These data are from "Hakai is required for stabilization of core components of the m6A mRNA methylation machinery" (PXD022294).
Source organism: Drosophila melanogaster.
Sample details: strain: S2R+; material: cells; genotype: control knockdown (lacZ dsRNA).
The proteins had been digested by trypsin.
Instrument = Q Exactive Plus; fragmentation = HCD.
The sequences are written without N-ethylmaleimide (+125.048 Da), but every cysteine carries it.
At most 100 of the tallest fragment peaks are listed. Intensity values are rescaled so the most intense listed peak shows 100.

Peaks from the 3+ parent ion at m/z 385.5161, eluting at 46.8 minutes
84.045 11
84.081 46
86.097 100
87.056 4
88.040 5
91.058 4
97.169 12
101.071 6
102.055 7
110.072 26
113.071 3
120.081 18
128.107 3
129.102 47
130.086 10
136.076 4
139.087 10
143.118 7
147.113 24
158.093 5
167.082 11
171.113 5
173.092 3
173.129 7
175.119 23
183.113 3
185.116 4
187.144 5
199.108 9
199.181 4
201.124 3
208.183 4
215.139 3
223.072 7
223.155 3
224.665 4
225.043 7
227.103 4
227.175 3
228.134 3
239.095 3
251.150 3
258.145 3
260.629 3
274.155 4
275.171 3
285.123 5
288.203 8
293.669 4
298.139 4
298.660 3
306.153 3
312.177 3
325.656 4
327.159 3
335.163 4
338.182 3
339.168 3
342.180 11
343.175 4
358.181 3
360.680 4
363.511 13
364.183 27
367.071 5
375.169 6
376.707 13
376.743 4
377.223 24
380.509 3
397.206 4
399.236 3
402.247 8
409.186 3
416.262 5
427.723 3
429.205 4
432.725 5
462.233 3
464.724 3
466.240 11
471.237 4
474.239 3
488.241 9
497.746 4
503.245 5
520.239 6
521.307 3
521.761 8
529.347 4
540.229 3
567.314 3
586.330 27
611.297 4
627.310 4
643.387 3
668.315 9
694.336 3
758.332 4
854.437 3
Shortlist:
1. PEAVM[Oxidation]HVCK | 0.90
Calculated monoisotopic mass: 1153.5260 Da
Error: +0.4 ppm
Protein's organism: Drosophila melanogaster
Termini: one end was not made by the enzyme
Order not shown by the fragments: P1-E2
Matched peaks:
147.113 y1
375.169 y2
474.239 y3
611.297 y4
306.153 y4^2+
758.332 y5
429.205 y6^2+
464.724 y7^2+
227.103 b2
298.139 b3
397.206 b4
129.102 y1-H2O
130.086 y1-NH3
694.336 y5-CH4SO
432.725 y7-CH4SO^2+
520.239 y8-H2O^2+
199.108 a2
364.183 prec-CH4SO^3+
84.045 imm(E-H2O)
84.081 imm(K-NH3)
102.055 imm(E)
110.072 imm(H)